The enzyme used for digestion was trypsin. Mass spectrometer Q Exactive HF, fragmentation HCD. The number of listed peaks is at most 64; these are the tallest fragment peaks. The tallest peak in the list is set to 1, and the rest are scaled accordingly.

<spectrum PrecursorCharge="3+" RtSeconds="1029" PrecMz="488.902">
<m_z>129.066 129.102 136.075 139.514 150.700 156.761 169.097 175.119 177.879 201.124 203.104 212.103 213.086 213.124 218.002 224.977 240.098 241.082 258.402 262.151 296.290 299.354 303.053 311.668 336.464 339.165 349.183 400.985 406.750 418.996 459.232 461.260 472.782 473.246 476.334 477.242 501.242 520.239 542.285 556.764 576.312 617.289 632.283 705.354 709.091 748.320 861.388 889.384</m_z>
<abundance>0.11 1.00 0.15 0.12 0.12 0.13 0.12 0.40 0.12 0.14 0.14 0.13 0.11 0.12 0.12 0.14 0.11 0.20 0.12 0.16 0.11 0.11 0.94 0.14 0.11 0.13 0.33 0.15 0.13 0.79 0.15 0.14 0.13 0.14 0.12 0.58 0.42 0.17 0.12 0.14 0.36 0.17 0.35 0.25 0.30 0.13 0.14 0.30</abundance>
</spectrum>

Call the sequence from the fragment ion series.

The precursor at m/z 488.902 with charge 3+ has a neutral mass of 1463.684 Da.

The y series goes from the C-terminus, and its starting value is water plus a proton (19.018):
y1 175.119: +156.101 = R
y2 262.151: +87.032 = S
y3 349.183: +87.032 = S
y4 477.242: +128.059 = Q
y5 576.312: +99.070 = V
y6 705.354: +129.042 = E
How far from the last y ion to MH+? 759.34 = an unread stretch

b series (read from the N-terminus; start 1.007, a proton):
b ion 501.242: +500.235 = an unread stretch
b ion 632.283: +131.041 = M
b ion 889.384: +257.101 = a gap (could be A + W, or E + Q, in either order)

From b 632.283, y 705.354 and the neutral mass: 128.06 = Q

From these steps alone: [gap 500.235]MQEVQSSR.

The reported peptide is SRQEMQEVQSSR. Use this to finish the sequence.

SRQE weighs 500.234, for the gap of 500.235.
The whole peptide comes to 1463.679 Da, against 1463.684 measured.

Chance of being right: 99%
Labelled peaks: 175.119 -> y1, 262.151 -> y2, 349.183 -> y3, 477.242 -> y4, 576.312 -> y5, 705.354 -> y6, 501.242 -> b4, 632.283 -> b5, 889.384 -> b7, 459.232 -> y4-H2O, 473.246 -> a4, 861.388 -> a7